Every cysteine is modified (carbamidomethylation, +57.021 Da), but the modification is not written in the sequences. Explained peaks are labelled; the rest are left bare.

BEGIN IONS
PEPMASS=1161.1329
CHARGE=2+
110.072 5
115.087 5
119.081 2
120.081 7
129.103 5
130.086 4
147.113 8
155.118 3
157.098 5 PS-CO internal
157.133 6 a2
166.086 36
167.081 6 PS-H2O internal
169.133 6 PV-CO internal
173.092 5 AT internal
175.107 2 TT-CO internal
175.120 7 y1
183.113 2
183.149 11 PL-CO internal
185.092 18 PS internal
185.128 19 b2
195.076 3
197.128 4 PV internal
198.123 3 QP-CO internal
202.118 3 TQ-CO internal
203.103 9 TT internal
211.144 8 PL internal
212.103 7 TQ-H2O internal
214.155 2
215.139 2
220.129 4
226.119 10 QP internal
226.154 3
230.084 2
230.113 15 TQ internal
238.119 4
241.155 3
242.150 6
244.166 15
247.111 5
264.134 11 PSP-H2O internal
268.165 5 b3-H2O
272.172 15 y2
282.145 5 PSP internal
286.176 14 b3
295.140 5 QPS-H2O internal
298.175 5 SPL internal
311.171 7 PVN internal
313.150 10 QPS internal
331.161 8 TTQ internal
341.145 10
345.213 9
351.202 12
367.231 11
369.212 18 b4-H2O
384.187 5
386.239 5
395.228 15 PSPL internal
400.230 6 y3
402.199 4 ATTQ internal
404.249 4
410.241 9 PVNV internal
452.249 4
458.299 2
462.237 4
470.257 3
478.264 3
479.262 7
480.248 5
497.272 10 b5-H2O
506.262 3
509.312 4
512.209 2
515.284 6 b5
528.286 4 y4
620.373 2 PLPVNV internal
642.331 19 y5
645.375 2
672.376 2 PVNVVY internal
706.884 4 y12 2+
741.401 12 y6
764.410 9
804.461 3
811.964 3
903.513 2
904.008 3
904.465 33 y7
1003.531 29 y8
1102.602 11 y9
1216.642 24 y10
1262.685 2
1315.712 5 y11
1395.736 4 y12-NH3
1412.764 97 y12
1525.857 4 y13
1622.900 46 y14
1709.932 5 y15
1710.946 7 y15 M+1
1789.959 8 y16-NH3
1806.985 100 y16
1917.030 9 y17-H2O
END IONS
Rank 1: LATTQPSPLPVNVVYVNQQPR
Chance of being right: 99%
PTMs: none | Formula: C104H169N29O31 | Precursor mass error: -1.2 ppm | Intensity explained: 75% | Bond coverage: 18 of 20 | Protein: Ubiquitin carboxyl-terminal hydrolase (LOC118264130, A0A9R0F328) | Organism: Spodoptera frugiperda | Precursor neutral mass: 2320.251 Da

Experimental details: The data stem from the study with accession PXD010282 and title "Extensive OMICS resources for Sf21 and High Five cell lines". Organisms in this study: Spodoptera frugiperda and Trichoplusia ni. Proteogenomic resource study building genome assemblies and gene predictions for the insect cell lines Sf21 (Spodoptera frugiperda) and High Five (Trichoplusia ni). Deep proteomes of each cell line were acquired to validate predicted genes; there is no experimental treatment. Proteolysis: trypsin. Charge deconvolution was applied to those fragments whose charge was readable.